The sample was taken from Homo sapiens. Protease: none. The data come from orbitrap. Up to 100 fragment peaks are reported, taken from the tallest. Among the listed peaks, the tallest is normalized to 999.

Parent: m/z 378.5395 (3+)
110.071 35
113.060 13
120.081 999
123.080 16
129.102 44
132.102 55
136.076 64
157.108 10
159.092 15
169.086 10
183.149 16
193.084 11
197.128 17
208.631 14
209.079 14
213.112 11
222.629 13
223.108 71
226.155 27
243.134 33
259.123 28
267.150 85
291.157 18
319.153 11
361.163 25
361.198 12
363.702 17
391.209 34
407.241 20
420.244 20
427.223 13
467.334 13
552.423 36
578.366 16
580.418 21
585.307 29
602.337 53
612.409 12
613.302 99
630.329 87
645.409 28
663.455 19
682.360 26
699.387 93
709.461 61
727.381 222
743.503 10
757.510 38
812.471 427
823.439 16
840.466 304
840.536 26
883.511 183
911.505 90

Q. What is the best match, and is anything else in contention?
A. RRMWPLAFG
Certainty: near certain, 99%
Not ruled out: none found

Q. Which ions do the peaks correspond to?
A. 120.08 (imm F) | 812.47 (a6) | 840.47 (b6) | 727.38 (b5) | 883.51 (a7) | 613.30 (b4-NH3) | 699.39 (a5) | 911.51 (b7) | 630.33 (b4) | 223.11 (y2) | 602.34 (a4) | 823.44 (b6-NH3) | 159.09 (imm W) | 222.63 (b3^2) | 427.22 (b3-NH3) | 157.11 (b2^2)

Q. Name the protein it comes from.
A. MICOS complex subunit MIC10 (MICOS10, Q5TGZ0), residues 38 to 46.

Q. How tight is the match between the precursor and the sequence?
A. The computed m/z is 378.5394; the error is therefore +0.2 ppm.